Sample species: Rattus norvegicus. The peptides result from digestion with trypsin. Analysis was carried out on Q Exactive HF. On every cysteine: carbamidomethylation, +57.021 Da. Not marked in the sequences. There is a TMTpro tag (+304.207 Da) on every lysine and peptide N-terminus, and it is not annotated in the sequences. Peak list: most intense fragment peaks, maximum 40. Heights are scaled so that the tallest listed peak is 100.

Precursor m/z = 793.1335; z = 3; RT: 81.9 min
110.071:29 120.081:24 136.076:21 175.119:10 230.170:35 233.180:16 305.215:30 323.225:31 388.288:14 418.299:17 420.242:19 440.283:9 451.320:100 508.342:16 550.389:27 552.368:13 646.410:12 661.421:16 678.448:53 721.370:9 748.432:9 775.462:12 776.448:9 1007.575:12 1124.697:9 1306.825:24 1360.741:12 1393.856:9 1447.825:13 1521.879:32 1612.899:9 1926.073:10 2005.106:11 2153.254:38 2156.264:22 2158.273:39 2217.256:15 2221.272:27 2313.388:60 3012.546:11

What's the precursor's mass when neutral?
2376.379 Da, found by subtracting 1.00728 from the m/z and multiplying the difference by 3.

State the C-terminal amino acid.
K = lysine.

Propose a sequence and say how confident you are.
LIDKLDSLM(ox)SEGK
Certainty: 0.99

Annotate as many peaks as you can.
451.320 is y1+; 305.215 is whole tag; 1306.825 is b6+; 418.299 is b1+; 661.421 is internal-IDK; 508.342 is y2+; 646.410 is b3+; 1007.575 is y7-CH4SO+; 1393.856 is b7+; 776.448 is internal-DKLD

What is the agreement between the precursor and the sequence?
The m/z should be 793.1325 in theory, so the error is +1.3 ppm.